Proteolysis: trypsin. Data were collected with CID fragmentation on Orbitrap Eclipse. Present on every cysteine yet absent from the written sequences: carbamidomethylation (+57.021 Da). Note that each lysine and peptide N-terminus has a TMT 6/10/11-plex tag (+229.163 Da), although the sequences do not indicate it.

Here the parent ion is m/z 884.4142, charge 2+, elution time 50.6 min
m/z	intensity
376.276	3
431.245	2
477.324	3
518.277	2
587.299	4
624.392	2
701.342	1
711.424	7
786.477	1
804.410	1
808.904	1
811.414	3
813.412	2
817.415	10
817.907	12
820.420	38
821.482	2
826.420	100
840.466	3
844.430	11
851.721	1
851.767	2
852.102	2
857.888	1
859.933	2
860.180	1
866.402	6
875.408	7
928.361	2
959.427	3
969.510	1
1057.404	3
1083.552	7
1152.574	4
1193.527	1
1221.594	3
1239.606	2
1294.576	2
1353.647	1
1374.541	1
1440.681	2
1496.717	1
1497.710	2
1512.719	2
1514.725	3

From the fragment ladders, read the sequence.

The precursor is at m/z 884.4142, its charge is 2+, and its neutral mass is 1766.814 Da.

y series | from C-terminus | start H2O + H+ (19.018):
y1 376.276: +357.258 = K(+229.16)
y2 477.324: +101.048 = T
y3 624.392: +147.068 = F
y4 711.424: +87.032 = S
y5 840.466: +129.042 = E
y6 969.510: +129.044 = E
y7 1083.552: +114.042 = N
The last y ion falls 684.27 short of MH+, which corresponds to a stretch of undetermined residues

Stepping through the b ions from the N-terminus, beginning from a proton (1.007):
b2 431.245: +430.238 = tentatively N + S, after taking off the terminal +229.16, order unknown
b3 518.277: +87.032 = S
b? 928.361: +410.084 = a stretch of undetermined residues
b? 1057.404: +129.043 = E

From b 518.277, y 1083.552 and the neutral mass: 167.00 = S(+79.97)

Together the steps give (430.238 Da)SS[+79.9663]NEESFTK, with each open stretch written as its mass.

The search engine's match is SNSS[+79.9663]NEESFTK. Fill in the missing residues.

Gap 430.238 -> [+229.1629]-SN (430.238)
Its calculated mass is 1766.813 Da, and the precursor gives 1766.814.

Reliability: 99%
Peak annotations: y1 at 376.276 | b2 at 431.245 | y2 at 477.324 | b3 at 518.277 | b4-H3PO4 at 587.299 | y3 at 624.392 | b5-H3PO4 at 701.342 | y4 at 711.424 | y5 at 840.466 | p-H2O++ at 875.408 | b6 at 928.361 | b7-H3PO4 at 959.427 | y6 at 969.510 | b7 at 1057.404 | y7 at 1083.552 | y8-H3PO4 at 1152.574 | b9-H3PO4 at 1193.527 | y9-H3PO4 at 1239.606 | b10-H3PO4 at 1294.576 | y10-H3PO4 at 1353.647 | b10-H2O at 1374.541